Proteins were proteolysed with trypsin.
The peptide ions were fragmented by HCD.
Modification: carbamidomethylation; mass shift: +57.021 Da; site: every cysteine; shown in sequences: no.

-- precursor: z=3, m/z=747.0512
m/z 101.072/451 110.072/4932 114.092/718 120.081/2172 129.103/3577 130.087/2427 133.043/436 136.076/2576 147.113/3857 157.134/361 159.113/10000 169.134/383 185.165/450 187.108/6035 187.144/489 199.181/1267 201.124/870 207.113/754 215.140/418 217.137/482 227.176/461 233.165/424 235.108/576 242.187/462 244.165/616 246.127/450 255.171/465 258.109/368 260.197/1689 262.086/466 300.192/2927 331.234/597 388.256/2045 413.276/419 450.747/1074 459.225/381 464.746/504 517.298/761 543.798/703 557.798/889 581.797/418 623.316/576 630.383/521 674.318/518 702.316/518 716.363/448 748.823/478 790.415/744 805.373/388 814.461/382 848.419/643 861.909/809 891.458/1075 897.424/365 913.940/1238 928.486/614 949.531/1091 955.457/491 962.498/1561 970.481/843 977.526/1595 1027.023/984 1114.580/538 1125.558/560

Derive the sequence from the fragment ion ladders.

With a charge of 3+, the precursor at m/z 747.0512 amounts to 2238.132 Da as a neutral molecule.

y series, read from the C-terminus, starting from water plus a proton (19.018):
y1 147.113: +128.095 = K
y2 260.197: +113.084 = L/I
y3 331.234: +71.037 = A
y4 388.256: +57.022 = G
y5 517.298: +129.042 = E
y6 630.383: +113.085 = L/I
y7 790.415: +160.032 = C(+57.02)
y8 891.458: +101.043 = T
y9 962.498: +71.040 = A
y10 1125.558: +163.060 = Y
Step from the final y ion to the whole peptide (MH+): 1113.58 = a gap (residues unknown)

b ions read from the N-terminal end; the starting point is a proton (1.007):
b2 187.108: +186.101 = a mass that would fit S + V
b3 300.192: +113.084 = L/I
b4 413.276: +113.084 = L/I
b? 814.461: +401.185 = a gap (residues unknown)
b? 977.526: +163.065 = Y
b? 1114.580: +137.054 = H

Combined: [gap 186.101]LL[gap 401.185]YHYATCLEGALK. These steps give only the mass of each gap. Each L may be isoleucine.

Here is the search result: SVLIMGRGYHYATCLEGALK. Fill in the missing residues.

186.101: SV, 186.100 by calculation
401.185: MGRG, 401.185 by calculation
The whole peptide comes to 2238.129 Da, against 2238.132 measured.

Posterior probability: 99%
Peak assignments: 147.113 [y1] | 260.197 [y2] | 331.234 [y3] | 388.256 [y4] | 517.298 [y5] | 630.383 [y6] | 790.415 [y7] | 891.458 [y8] | 962.498 [y9] | 1125.558 [y10] | 848.419 [y15^2] | 913.940 [y16^2] | 970.481 [y17^2] | 1027.023 [y18^2] | 187.108 [b2] | 300.192 [b3] | 413.276 [b4] | 814.461 [b8] | 977.526 [b9] | 1114.580 [b10] | 557.798 [b10^2] | 129.103 [y1-H2O] | 130.087 [y1-NH3] | 242.187 [y2-H2O] | 716.363 [b13-H2O^2] | 159.113 [a2] | 949.531 [a9] | 199.181 [int. LI-CO] | 207.113 [int. YA-CO] | 227.176 [int. LI] | 235.108 [int. YA] | 258.109 [int. EGA] | 262.086 [int. TC] | 110.072 [H immonium] | 133.043 [C(cam) immonium] | 136.076 [Y immonium]